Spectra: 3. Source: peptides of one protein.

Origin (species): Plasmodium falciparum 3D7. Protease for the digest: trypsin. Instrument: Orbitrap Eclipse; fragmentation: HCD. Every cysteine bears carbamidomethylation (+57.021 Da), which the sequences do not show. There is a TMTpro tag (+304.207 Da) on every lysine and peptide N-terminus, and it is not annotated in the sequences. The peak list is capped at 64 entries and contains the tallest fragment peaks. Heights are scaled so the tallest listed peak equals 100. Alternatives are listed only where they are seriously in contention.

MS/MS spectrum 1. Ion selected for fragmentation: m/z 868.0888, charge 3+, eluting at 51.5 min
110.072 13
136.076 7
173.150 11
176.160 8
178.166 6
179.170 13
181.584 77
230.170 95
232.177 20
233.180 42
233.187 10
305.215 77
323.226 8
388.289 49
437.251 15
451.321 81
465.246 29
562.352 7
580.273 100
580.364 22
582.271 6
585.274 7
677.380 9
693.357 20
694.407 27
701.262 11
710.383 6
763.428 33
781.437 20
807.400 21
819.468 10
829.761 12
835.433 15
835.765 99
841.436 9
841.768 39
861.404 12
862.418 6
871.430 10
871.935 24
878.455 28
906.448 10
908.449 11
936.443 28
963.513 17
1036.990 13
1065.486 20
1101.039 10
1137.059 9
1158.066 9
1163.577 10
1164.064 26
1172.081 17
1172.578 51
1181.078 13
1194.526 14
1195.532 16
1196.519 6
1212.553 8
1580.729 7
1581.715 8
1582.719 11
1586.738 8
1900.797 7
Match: CDLNEEEKDS[+79.9663]NEK, 0.99
Peak labels:
mz,ion
451.321,y_1+
580.364,y_2+
694.407,y_3+
861.404,y_4+
465.246,b_1+
580.273,b_2+
693.357,b_3+
807.400,b_4+
936.443,b_5+
1065.486,b_6+
1194.526,b_7+
871.430,b_9++
562.352,y_2-H2O+
677.380,y_3-NH3+
763.428,y_4-H3PO4+
878.455,y_5-H3PO4+
437.251,a_1+
908.449,a_5+
835.433,precursor-H3PO4+++
862.418,precursor-NH3+++
305.215,cleaved tag
1195.532,b_7+ iso1

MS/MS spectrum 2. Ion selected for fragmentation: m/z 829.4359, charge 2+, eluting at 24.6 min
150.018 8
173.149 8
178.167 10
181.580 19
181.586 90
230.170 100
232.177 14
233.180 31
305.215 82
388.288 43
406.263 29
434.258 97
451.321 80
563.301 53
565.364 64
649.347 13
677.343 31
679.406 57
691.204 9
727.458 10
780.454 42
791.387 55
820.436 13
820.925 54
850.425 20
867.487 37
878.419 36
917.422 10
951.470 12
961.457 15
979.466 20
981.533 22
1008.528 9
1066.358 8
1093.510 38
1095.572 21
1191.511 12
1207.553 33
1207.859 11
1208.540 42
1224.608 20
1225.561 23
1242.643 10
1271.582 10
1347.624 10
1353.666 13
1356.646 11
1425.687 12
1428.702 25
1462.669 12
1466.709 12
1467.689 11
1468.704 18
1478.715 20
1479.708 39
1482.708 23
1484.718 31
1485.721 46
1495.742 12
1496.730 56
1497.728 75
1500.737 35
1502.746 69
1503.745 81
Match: EENNSTNNK, 0.99
Peak labels:
mz,ion
451.321,y_1+
565.364,y_2+
679.406,y_3+
780.454,y_4+
867.487,y_5+
981.533,y_6+
1095.572,y_7+
1224.608,y_8+
434.258,b_1+
563.301,b_2+
677.343,b_3+
791.387,b_4+
878.419,b_5+
979.466,b_6+
1093.510,b_7+
1207.553,b_8+
961.457,b_6-H2O+
406.263,a_1+
649.347,a_3+
850.425,a_5+
951.470,a_6+
820.436,precursor-H2O++
820.925,precursor-NH3++
305.215,cleaved tag

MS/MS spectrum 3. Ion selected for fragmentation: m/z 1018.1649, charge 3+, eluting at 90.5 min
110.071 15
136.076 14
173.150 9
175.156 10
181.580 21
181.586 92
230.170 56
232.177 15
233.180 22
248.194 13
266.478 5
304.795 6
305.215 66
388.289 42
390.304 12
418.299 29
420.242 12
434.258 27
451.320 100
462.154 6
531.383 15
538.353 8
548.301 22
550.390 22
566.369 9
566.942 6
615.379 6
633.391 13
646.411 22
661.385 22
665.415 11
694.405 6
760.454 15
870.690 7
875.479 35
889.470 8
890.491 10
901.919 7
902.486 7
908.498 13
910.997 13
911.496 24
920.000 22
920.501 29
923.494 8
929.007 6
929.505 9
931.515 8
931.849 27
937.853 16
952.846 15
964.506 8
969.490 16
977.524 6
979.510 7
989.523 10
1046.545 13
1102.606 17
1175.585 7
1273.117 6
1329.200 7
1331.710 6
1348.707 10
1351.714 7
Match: ENIVDNIM[+15.9949]KES[+79.9663]S[+79.9663]GGEDVK, 0.99
Peak labels:
mz,ion
451.320,y_1+
550.390,y_2+
665.415,y_3+
908.498,y_6+
434.258,b_1+
548.301,b_2+
661.385,b_3+
760.454,b_4+
875.479,b_5+
989.523,b_6+
1102.606,b_7+
890.491,y_6-H2O+
977.524,y_7-H3PO4+
633.391,a_3+
305.215,cleaved tag

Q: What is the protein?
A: Rab GTPase activator, putative (PF3D7_1467900, Q8IKF8).